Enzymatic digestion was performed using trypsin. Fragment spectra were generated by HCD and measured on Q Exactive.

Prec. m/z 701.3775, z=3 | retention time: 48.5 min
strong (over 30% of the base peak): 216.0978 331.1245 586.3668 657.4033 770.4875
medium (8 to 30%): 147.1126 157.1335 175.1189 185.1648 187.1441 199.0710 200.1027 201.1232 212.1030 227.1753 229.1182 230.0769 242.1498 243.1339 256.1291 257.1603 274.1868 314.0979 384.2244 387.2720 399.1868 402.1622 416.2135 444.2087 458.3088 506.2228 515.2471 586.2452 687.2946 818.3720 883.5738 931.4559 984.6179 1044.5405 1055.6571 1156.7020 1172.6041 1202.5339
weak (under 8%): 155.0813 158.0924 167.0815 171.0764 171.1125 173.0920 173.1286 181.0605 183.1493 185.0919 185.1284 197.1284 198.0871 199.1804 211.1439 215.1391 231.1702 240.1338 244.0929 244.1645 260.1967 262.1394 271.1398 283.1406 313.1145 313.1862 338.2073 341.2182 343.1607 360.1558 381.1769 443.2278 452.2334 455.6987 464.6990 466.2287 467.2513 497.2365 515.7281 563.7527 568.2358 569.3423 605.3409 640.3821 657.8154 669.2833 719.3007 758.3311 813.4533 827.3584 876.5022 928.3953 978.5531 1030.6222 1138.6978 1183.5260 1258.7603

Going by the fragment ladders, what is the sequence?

Precursor at m/z 701.3775 and 3+, hence neutral mass 2101.111 Da.

y series read C-terminus first; origin at water plus a proton (19.018):
y1 175.1189: +156.1011 = R
y2 274.1868: +99.0679 = V
y3 387.2720: +113.0852 = L/I
y4 458.3088: +71.0368 = A
y5 586.3668: +128.0580 = Q
y6 657.4033: +71.0365 = A
y7 770.4875: +113.0842 = L/I
y8 883.5738: +113.0863 = L/I
y9 984.6179: +101.0441 = T
y10 1055.6571: +71.0392 = A
y11 1156.7020: +101.0449 = T
The gap from the last y ion to the whole peptide (MH+) is 945.42, which corresponds to an open gap

Stepping through the b ions from the N-terminus, beginning from a proton (1.007):
b2 216.0978: +215.0905 = a gap (could be N + T, or Q + S, in either order)
b3 331.1245: +115.0267 = D
b4 444.2087: +113.0842 = L/I
b5 515.2471: +71.0384 = A
b7 687.2946: +172.0475 = a gap (could be D + G, in either order)

The complement of y 1156.7020 lies 259.13 from b 687.2946: a gap (could be K + M, in either order)

Partial sequence: [gap 215.0905]DLA[gap 172.0475][gap 259.13]TATLLAQALVR. Leu and Ile weigh the same, so both are written L.

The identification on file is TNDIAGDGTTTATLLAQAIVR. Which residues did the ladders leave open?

TN accounts for the 215.0905 gap (calc. 215.091).
GD accounts for the 172.0475 gap (calc. 172.048).
GTT accounts for the 259.13 gap (calc. 259.117).
Calculated mass 2101.102 Da; observed 2101.111 Da.

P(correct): 99%
What each peak is:
155.0813  internal-TA-H2O
157.1335  internal-IA-CO
158.0924  y1-NH3+
173.0920  internal-TA
175.1189  y1+
185.1284  internal-IA
187.1441  internal-TL-CO
197.1284  internal-TL-H2O
198.0871  b2-H2O+
199.0710  b2-NH3+
199.1804  internal-LL-CO
200.1027  internal-AQ
201.1232  internal-DI-CO
215.1391  internal-TL
216.0978  b2+
227.1753  internal-LL
229.1182  internal-DI
230.0769  internal-ND
242.1498  internal-IAG
244.0929  internal-AGD
257.1603  y2-NH3+
271.1398  internal-AQA
274.1868  y2+
313.1145  b3-H2O+
313.1862  internal-LAQ
314.0979  b3-NH3+
331.1245  b3+
343.1607  internal-NDI
384.2244  internal-LAQA
387.2720  y3+
416.2135  a4+
444.2087  b4+
458.3088  y4+
497.2365  b5-H2O+
515.2471  b5+
569.3423  y5-NH3+
586.3668  y5+
640.3821  y6-NH3+
657.4033  y6+
669.2833  b7-H2O+
687.2946  b7+
770.4875  y7+
827.3584  b9-H2O+
883.5738  y8+
928.3953  b10-H2O+
984.6179  y9+
1055.6571  y10+
1138.6978  y11-H2O+
1156.7020  y11+